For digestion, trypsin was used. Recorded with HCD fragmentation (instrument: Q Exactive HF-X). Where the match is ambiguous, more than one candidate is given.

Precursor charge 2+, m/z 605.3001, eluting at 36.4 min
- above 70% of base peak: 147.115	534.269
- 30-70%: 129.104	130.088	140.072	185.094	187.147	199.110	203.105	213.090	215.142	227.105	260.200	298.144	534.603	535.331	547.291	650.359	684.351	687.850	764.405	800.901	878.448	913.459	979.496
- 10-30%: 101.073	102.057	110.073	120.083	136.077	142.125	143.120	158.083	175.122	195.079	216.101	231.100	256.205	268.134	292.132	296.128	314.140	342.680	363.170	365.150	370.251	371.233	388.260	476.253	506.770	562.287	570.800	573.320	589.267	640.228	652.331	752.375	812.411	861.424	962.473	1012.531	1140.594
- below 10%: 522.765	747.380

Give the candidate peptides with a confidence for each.
1. ETTNNDFQIK - 99%

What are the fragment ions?
101.07 (imm. Q); 102.06 (a1); 120.08 (imm. F); 129.10 (y1-18); 130.09 (y1-17); 147.12 (y1); 203.11 (a2); 213.09 (b2-18); 231.10 (b2); 260.20 (y2); 314.14 (b3-18); 370.25 (y3-18); 371.23 (y3-17); 388.26 (y3); 535.33 (y4); 650.36 (y5); 747.38 (y6-17); 764.41 (y6); 861.42 (y7-17); 878.45 (y7); 962.47 (y8-17); 979.50 (y8)
Probable co-eluting peptide: LTPEAYQVTQHAATER (3+, m/z 605.65): 175.12 (y1); 215.14 (b2); 476.25 (y4); 547.29 (y5); 684.35 (y6); 812.41 (y7); 913.46 (y8); 1012.53 (y9); 1140.59 (y10)